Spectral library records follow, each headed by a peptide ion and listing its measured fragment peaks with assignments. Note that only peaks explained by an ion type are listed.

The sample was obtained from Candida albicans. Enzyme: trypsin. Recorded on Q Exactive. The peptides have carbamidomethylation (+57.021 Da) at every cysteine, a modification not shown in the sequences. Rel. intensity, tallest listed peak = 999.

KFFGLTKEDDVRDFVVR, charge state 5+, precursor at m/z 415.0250
m/z 158.092 intensidad 37 <y1-NH3+>
m/z 175.119 intensidad 242 <y1+>
m/z 230.150 intensidad 37 <int. TK>
m/z 257.161 intensidad 59 <y2-NH3+>
m/z 274.187 intensidad 485 <y2+>
m/z 276.170 intensidad 48 <b2+>
m/z 359.193 intensidad 70 <int. TKE>
m/z 371.204 intensidad 67 <int. DVR>
m/z 373.255 intensidad 39 <y3+>
m/z 423.236 intensidad 39 <b3+>
m/z 452.269 intensidad 45 <a4+>
m/z 480.262 intensidad 184 <b4+>
m/z 518.269 intensidad 44 <int. VRDF>
m/z 520.327 intensidad 63 <y4+>
m/z 635.355 intensidad 43 <y5+>
m/z 791.453 intensidad 94 <y6+>
m/z 890.520 intensidad 999 <y7+>
m/z 1005.553 intensidad 90 <y8+>
m/z 1120.574 intensidad 103 <y9+>
m/z 1231.603 intensidad 110 <y10-H2O+>
m/z 1249.617 intensidad 786 <y10+>
m/z 1377.715 intensidad 197 <y11+>
m/z 1478.753 intensidad 259 <y12+>
m/z 1534.761 intensidad 187 <b13-NH3+>
m/z 1551.776 intensidad 243 <b13+>
Confidence: confident, 99%

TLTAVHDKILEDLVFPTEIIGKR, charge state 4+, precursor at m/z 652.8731
m/z 187.144 intensidad 280 <a2+>
m/z 197.128 intensidad 24 <b2-H2O+>
m/z 215.140 intensidad 96 <b2+>
m/z 242.186 intensidad 39 <int. KI>
m/z 358.164 intensidad 47 <int. LED>
m/z 360.237 intensidad 73 <y3+>
m/z 369.215 intensidad 33 <b4-H2O+>
m/z 471.246 intensidad 24 <int. ILED>
m/z 473.320 intensidad 98 <y4+>
m/z 586.403 intensidad 159 <y5+>
m/z 715.445 intensidad 108 <y6+>
m/z 716.901 intensidad 33 <b13-NH3++>
m/z 816.497 intensidad 151 <y7+>
m/z 848.485 intensidad 52 <b15++>
m/z 866.470 intensidad 44 <b8+>
m/z 895.529 intensidad 42 <y8-H2O+>
m/z 913.545 intensidad 999 <y8+>
m/z 979.571 intensidad 40 <b9+>
m/z 1060.607 intensidad 319 <y9+>
m/z 1336.713 intensidad 101 <b12+>
Confidence: confident, 99%